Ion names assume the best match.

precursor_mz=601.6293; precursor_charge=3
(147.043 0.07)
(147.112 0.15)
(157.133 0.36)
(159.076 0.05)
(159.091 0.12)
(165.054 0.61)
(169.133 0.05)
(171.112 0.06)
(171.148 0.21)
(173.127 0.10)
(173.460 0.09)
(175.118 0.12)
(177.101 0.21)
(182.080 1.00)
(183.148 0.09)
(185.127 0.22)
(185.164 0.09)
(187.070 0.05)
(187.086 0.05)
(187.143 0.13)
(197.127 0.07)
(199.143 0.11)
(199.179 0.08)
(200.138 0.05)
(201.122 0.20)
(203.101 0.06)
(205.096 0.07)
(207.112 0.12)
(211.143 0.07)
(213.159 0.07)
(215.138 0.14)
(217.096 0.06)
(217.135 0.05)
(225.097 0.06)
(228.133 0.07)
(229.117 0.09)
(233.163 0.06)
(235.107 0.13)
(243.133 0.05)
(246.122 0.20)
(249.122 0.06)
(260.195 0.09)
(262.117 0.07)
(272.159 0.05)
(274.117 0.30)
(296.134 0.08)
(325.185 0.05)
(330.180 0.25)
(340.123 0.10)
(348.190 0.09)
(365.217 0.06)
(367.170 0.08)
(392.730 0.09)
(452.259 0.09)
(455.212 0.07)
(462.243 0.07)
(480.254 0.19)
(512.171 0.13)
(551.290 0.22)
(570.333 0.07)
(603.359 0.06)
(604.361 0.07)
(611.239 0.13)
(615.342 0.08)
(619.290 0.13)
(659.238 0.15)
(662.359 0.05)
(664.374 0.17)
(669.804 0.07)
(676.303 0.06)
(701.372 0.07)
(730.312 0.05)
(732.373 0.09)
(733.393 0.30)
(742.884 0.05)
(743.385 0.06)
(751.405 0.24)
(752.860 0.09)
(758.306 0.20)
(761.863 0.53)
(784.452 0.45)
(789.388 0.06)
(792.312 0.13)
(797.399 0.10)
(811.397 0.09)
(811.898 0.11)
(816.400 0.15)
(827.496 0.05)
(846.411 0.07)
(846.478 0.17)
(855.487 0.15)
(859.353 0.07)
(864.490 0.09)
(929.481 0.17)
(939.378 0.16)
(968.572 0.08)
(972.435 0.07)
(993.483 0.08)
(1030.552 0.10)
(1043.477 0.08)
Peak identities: y1+ (182.080), y7+ (792.312), y8+ (939.378), b2+ (185.127), b5+ (480.254), b6+ (551.290), b7+ (664.374), b8+ (751.405), b9+ (864.490), b15++ (761.863), b16++ (811.397), b4-H2O+ (325.185), b5-H2O+ (462.243), b8-H2O+ (733.393), b9-H2O+ (846.478), b15-H2O++ (752.860), a2+ (157.133), a5+ (452.259), int(LAS) (272.159), int(ASH) (296.134), int(SIF-H2O) (330.180), int(DHS) (340.123), int(SIF) (348.190), int(ASHA) (367.170), b16++ isotope (811.898)
Possible sequences: {"ALASHALSIFGDHSDVY": "99%"}
Molecular formula: C81H119N21O26
Theoretical neutral mass: 1801.8635 Da
Backbone bonds with an ion: 9 of 16
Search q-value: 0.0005
Stretches of unproven order: A1-L2, A3-H5, G11-D15

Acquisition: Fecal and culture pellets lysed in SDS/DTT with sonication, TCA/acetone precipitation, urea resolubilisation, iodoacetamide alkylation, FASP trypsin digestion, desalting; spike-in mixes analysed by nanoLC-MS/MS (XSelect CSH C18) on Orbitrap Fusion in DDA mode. Sample details: organism: mouse gut microbiome with Escherichia coli spike-in; material: feces peptides spiked with E. coli peptides; treatment: 13C-labeled E. coli peptide spike-in; dose: 50 atom% 13C. Proteins were proteolysed with trypsin. Which instrument and fragmentation? Orbitrap Fusion and HCD.